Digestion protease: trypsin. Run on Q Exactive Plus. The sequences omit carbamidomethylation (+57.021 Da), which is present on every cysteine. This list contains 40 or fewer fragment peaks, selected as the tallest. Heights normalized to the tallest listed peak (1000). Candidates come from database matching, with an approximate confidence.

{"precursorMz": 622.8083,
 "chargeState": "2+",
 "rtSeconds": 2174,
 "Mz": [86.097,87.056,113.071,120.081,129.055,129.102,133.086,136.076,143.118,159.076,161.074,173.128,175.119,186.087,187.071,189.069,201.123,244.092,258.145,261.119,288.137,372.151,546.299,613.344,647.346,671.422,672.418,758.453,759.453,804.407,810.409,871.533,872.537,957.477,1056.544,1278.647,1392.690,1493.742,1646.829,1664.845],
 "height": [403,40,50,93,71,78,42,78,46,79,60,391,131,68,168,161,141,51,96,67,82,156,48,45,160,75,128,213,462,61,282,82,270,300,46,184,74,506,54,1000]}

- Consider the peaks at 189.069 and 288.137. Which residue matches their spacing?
  It works out to 99.068, which fits valine (V) (residue mass 99.068).

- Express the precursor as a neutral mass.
  The neutral mass is 1243.602 Da, from (m/z − 1.00728) × 2.

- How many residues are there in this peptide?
  Its length is 11 residues.

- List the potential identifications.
  GMVFYTNLGSR
Reliability: 99%

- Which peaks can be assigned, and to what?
  immonium L/I at 86.097 | immonium N at 87.056 | immonium F at 120.081 | immonium Y at 136.076 | a2 at 161.074 | y1 at 175.119 | b2 at 189.069 | internal LGS at 258.145 | b3 at 288.137 | y5 at 546.299 | y6 at 647.346 | y7 at 810.409 | y8 at 957.477 | y9 at 1056.544

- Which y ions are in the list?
  y1, y5, y6, y7, y8 and y9.

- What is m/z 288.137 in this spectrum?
  The identity of the m/z 288.137 peak is b3: the first 3 residues (GMV), charge 1+.

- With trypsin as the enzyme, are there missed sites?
  There are none.

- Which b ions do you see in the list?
  b2 and b3.